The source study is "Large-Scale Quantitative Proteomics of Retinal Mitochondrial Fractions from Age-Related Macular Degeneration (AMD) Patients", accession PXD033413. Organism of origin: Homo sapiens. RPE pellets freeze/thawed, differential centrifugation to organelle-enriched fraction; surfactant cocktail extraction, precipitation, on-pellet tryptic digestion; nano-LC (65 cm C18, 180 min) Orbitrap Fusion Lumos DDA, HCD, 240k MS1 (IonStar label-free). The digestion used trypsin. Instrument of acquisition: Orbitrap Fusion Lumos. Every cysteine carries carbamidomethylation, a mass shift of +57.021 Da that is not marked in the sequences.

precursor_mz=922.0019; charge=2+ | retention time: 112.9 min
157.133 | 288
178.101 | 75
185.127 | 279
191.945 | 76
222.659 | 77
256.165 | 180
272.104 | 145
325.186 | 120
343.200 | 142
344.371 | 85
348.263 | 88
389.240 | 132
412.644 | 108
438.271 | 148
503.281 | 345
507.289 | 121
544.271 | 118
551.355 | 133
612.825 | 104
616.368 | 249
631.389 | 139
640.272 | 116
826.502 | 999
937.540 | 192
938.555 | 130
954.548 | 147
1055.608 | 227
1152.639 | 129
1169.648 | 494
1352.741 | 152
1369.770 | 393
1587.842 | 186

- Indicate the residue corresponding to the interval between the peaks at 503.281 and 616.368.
  Gap of 113.087 observed, consistent with residue mass 113.084 for leucine or isoleucine (L/I).

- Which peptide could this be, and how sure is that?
    ALASMSLNTQPILNLEK	99%

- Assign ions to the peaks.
  389.24,y3
503.28,y4
616.37,y5
826.50,y7
954.55,y8
1055.61,y9
1169.65,y10
1369.77,y12
1587.84,y14
185.13,b2
256.17,b3
343.20,b4
937.54,y8-NH3
1152.64,y10-NH3
1352.74,y12-NH3
325.19,b4-H2O
157.13,a2
438.27,internal-PILN
551.36,internal-PILNL

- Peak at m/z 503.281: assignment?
  mz=503.281; ion=y4; description=the last 4 residues (NLEK), charge 1+

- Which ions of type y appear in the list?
  y3, y4, y5, y7, y8, y9, y10, y12 and y14.